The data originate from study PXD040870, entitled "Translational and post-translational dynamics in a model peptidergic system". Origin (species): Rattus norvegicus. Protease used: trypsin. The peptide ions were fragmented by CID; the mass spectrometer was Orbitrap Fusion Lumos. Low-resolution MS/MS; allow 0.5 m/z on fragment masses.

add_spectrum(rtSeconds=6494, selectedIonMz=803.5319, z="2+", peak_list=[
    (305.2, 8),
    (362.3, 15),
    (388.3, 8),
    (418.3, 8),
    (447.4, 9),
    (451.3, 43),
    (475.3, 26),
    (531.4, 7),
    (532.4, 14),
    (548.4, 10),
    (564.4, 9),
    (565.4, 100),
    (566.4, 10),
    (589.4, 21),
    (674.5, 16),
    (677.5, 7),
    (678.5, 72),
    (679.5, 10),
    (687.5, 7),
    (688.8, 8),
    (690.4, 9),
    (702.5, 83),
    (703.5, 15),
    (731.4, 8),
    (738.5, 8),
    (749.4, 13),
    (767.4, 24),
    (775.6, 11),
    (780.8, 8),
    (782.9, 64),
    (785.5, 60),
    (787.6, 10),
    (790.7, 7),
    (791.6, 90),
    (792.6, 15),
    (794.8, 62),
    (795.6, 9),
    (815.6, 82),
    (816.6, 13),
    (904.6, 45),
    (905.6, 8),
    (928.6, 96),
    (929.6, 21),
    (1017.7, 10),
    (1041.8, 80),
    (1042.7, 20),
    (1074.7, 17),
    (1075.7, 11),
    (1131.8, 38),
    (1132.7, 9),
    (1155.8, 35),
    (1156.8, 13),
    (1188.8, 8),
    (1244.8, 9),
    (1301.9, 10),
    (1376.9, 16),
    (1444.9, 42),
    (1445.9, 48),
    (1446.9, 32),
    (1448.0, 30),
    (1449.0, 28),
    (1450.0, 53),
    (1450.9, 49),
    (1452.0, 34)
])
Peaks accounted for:
| m/z | ion |
|---|---|
| 451.3 | y1 |
| 565.4 | y2 |
| 678.5 | y3 |
| 791.6 | y4 |
| 904.6 | y5 |
| 1017.7 | y6 |
| 1074.7 | y7 |
| 1131.8 | y8 |
| 1244.8 | y9 |
| 362.3 | b1 |
| 475.3 | b2 |
| 532.4 | b3 |
| 589.4 | b4 |
| 702.5 | b5 |
| 815.6 | b6 |
| 928.6 | b7 |
| 1041.8 | b8 |
| 1155.8 | b9 |
| 548.4 | y2-NH3 |
| 447.4 | a2 |
| 674.5 | a5 |
| 787.6 | a6 |
| 794.8 | prec-H2O++ |
| 679.5 | y3 iso1 |
| 703.5 | b5 iso1 |
| 792.6 | y4 iso1 |
| 816.6 | b6 iso1 |
| 905.6 | y5 iso1 |
| 929.6 | b7 iso1 |
| 1042.7 | b8 iso1 |
| 1075.7 | y7 iso1 |
| 1132.7 | y8 iso1 |
| 1156.8 | b9 iso1 |
Best match: (+304.21)-GLGGLILINK(+304.21) [0.99]
Mass error: +1.1 ppm; Explained intensity: 64%; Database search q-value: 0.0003; Source protein: Isoaspartyl peptidase/L-asparaginase (Asrgl1, Q8VI04); Residues: 284-293; Neutral mass: 1605.049 Da